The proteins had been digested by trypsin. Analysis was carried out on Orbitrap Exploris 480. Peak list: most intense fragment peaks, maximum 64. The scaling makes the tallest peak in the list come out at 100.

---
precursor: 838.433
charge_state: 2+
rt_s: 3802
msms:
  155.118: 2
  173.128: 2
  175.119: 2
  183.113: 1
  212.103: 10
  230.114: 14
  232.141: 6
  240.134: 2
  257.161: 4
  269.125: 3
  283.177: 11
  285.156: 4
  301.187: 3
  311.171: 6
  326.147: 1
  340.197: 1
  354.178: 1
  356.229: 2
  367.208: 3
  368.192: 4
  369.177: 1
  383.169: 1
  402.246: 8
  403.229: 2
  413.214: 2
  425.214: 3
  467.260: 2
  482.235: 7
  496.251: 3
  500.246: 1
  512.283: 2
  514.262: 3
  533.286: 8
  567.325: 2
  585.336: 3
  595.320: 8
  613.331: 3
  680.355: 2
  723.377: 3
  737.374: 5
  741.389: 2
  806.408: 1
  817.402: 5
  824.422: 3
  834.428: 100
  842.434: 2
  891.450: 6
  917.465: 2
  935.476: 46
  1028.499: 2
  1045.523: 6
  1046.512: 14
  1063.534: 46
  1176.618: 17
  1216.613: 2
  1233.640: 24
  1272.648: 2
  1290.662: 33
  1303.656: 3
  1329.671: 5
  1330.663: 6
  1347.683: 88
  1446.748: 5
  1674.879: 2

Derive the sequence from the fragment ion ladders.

In neutral form, the 2+ precursor at m/z 838.433 has a mass of 1674.851 Da.

y ladder, read from the C-terminal end, beginning with water plus a proton (19.018):
y1 175.119: +156.101 = R
y2 232.141: +57.022 = G
y4 402.246: +170.105 = possibly A + V, or G + L/I (order not shown)
y5 533.286: +131.040 = M
y6 680.355: +147.069 = F
y7 737.374: +57.019 = G
y8 834.428: +97.054 = P
y9 935.476: +101.048 = T
y10 1063.534: +128.058 = Q
y11 1176.618: +113.084 = L/I
y12 1233.640: +57.022 = G
y13 1290.662: +57.022 = G
y14 1347.683: +57.021 = G
y15 1446.748: +99.065 = V
MH+ exceeds the last y ion by 229.11, corresponding to possibly Q + T (order not shown)

b-ion series, N-terminus onward, starting at 1.007 (a proton):
b? 230.114: +229.107 = possibly Q + T (order not shown)
b? 500.246: +270.132 = possibly N + R (order not shown)
b? 613.331: +113.085 = L/I
b? 741.389: +128.058 = Q
b? 842.434: +101.045 = T

These singly charged ions give only part of the sequence: {229.107}VGGGLQTPGFM{170.105}GR. Mass does not tell L from I, so L stands for either.

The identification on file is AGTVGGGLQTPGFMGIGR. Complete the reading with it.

Gap 229.107 -> AGT (229.106)
Gap 170.105 -> GI (170.106)
The whole peptide comes to 1674.851 Da, against 1674.851 measured.

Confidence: very strong, 99%
Marked peaks: y1 at 175.119; b3-H2O at 212.103; b3 at 230.114; y2 at 232.141; internal GGGL at 285.156; b4-H2O at 311.171; b5-H2O at 368.192; y4 at 402.246; b6-H2O at 425.214; b7-H2O at 482.235; b7 at 500.246; y5 at 533.286; a8 at 585.336; b8-H2O at 595.320; b8 at 613.331; y6 at 680.355; b9-H2O at 723.377; y7 at 737.374; b9 at 741.389; y8-NH3 at 817.402; b10-H2O at 824.422; y8 at 834.428; b10 at 842.434; y9-H2O at 917.465; y9 at 935.476; y10-H2O at 1045.523; y10-NH3 at 1046.512; y10 at 1063.534; y11 at 1176.618; y12-NH3 at 1216.613; y12 at 1233.640; y13-H2O at 1272.648; y13 at 1290.662; y14-H2O at 1329.671; y14-NH3 at 1330.663; y14 at 1347.683; y15 at 1446.748